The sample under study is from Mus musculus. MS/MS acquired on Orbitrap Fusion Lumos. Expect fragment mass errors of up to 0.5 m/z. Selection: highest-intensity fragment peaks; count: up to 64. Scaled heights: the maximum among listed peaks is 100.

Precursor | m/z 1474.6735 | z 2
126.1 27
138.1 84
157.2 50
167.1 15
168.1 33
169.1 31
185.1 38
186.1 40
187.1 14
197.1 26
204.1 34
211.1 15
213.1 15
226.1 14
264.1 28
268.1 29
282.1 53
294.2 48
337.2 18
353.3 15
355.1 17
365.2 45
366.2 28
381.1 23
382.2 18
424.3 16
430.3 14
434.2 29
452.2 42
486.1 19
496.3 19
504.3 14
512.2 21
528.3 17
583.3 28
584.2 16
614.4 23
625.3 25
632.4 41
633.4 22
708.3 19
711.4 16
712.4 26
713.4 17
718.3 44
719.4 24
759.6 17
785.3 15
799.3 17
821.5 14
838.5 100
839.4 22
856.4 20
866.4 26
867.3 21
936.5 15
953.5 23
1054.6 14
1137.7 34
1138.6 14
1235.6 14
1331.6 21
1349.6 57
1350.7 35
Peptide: SPPVAMETASTGMAAVPDALDHS(ph)PSSTLK
How sure: 85%
Other contenders: something else (prob. 15%)
PTMs: phosphorylation on S23; Molecular formula: C121H199N32O47PS2; Precursor mass error: -0.7 ppm; Intensity explained: 49%; Source protein: Reticulon-1 (Rtn1, Q8K0T0); Residues whose order the peaks leave open: S1-P2, T8-A14, A15-D18, A19-D21, P24-K29
Assigned peaks: 838.5 y8-H3PO4, 1349.6 y13-H3PO4, 282.1 b3, 157.2 a2, 452.2 b5, 632.4 y6, 185.1 b2, 1137.7 y11-H3PO4, 434.2 b5-H2O, 264.1 b3-H2O, 583.3 b6, 712.4 b7, 866.4 b9-H2O, 614.4 y6-H2O, 953.5 y9-H3PO4 or b10-H2O, 381.1 b4, 633.4 y6 M+1, 839.4 y8-H3PO4 M+1, 1331.6 b14, 856.4 a9, 799.3 y7, 424.3 a5, 353.3 a4, 785.3 a8, 936.5 y8, 167.1 b2-H2O, 1138.6 y11-H3PO4 M+1, 1235.6 y11, 430.3 y4-H2O